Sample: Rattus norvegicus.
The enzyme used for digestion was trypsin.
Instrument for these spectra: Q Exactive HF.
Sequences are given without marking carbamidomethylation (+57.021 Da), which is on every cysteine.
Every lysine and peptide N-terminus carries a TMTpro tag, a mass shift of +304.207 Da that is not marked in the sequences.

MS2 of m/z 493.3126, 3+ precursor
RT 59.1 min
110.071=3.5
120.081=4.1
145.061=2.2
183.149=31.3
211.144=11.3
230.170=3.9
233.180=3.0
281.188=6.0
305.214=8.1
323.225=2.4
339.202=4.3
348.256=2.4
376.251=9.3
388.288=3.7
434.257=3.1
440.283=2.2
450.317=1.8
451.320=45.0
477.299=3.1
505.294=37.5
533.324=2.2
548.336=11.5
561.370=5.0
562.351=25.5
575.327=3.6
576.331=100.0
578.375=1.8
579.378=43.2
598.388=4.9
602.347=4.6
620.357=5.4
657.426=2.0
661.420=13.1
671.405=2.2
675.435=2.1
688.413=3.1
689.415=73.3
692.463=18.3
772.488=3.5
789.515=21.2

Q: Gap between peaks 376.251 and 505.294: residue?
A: A residue mass of 129.043, that of glutamate (E), matches the observed gap of 129.043.

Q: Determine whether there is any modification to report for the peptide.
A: Nope.

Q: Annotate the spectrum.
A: 183.149 internal-LP-CO | 211.144 internal-LP | 305.214 tag ion | 339.202 internal-PLQ | 348.256 a1+ | 376.251 b1+ | 451.320 y1+ | 477.299 a2+ | 505.294 b2+ | 548.336 a3+ | 561.370 y2-H2O+ | 562.351 y2-NH3+ | 576.331 b3+ | 579.378 y2+ | 661.420 a4+ | 671.405 b4-H2O+ | 675.435 y3-NH3+ | 689.415 b4+ | 692.463 y3+ | 772.488 y4-NH3+ | 789.515 y4+

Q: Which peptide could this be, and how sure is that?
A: AEALPLQK
Probability correct: 0.99

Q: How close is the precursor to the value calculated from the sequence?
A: Expected m/z 493.3126; deviation -0.1 ppm.

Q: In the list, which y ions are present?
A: y1, y2, y3 and y4.

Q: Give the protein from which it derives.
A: Integrin subunit alpha 6 (Itga6, A0ABK0LL92), residues 69 to 76.

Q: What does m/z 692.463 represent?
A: That peak, m/z 692.463, is y3+: the last 3 residues (LQK), charge 1+.